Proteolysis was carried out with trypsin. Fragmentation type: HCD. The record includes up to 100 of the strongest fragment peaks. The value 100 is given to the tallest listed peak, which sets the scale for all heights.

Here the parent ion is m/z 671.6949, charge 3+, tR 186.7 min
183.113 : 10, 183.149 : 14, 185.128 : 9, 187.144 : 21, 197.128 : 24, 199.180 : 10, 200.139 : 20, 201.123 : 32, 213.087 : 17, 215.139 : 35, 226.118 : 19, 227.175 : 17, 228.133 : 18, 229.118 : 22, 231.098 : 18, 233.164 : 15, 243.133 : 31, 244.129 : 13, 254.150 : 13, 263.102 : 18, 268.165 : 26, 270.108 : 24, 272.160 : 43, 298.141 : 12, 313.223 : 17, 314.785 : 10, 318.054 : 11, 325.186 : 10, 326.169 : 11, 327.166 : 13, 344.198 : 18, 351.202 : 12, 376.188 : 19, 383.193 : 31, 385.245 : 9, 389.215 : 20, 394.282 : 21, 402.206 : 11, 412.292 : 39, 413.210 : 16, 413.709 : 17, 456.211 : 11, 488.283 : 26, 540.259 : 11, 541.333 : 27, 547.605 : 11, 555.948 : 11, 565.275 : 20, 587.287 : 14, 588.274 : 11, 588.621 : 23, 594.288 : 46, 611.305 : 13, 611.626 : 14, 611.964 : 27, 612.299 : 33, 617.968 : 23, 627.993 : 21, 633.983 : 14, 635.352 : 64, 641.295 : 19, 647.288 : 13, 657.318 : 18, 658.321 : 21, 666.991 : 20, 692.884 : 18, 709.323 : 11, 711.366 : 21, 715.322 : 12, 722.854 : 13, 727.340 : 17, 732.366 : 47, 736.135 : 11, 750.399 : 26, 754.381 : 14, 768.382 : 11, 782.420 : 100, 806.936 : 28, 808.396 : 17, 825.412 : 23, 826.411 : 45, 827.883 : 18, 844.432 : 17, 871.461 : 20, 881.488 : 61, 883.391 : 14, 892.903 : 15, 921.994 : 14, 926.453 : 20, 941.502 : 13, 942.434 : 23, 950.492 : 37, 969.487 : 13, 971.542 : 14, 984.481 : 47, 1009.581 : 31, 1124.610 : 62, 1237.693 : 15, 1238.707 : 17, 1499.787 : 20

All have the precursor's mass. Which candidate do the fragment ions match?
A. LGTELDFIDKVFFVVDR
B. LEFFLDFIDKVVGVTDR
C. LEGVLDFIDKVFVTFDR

Answer: A

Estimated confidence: 0.99
Ions assigned:
b3-H2O	254.150
b3	272.160
internal LDF	376.188
b4-H2O	383.193
y3	389.215
y4	488.283
b6-H2O	611.305
y5	635.352
y11++	692.884
y12++	750.399
y6	782.420
y13++	806.936
y14++	871.461
y7	881.488
y15++	921.994
y16++	950.492
y8	1009.581
y9	1124.610
y10	1237.693
y10 isotope	1238.707
y12	1499.787